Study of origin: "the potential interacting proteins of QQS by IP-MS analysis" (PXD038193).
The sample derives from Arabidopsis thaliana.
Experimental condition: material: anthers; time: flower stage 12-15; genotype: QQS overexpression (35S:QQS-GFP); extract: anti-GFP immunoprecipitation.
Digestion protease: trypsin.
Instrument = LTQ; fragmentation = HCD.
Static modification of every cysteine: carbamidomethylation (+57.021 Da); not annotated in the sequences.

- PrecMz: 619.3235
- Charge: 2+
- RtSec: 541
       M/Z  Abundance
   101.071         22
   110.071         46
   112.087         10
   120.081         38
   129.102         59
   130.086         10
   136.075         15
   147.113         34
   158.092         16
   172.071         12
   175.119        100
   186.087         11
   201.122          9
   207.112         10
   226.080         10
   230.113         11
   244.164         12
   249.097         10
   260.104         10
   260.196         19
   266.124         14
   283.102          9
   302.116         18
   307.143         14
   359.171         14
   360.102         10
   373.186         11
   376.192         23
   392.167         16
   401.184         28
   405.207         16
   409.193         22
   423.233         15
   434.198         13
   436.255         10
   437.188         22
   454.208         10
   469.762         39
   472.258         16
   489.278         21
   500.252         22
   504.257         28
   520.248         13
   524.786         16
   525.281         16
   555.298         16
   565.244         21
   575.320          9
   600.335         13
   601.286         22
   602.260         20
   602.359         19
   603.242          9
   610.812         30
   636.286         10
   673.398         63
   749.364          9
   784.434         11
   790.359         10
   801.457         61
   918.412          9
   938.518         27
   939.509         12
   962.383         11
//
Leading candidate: GNQHQALLSNR
How sure: 99%
Close rivals: nothing close
Modifications: none
Mass error: +0.1 ppm
Intensity explained: 53%
Identified fragments: imm(Q) (101.071), imm(H) (110.071), imm(R-NH3) (112.087), y1-NH3 (158.092), b2 (172.071), y1 (175.119), internal LS (201.122), internal QH (266.124), b3-NH3 (283.102), y3-NH3 (359.171), y3 (376.192), a4 (409.193), b4 (437.188), y8^2+ (469.762), y4-NH3 (472.258), y4 (489.278), y9-H2O^2+ (524.786), y9-NH3^2+ (525.281), b5 (565.244), y5 (602.359), precursor-NH3^2+ (610.812), b6 (636.286), y6 (673.398), b7 (749.364), y7-NH3 (784.434), y7 (801.457), y8 (938.518)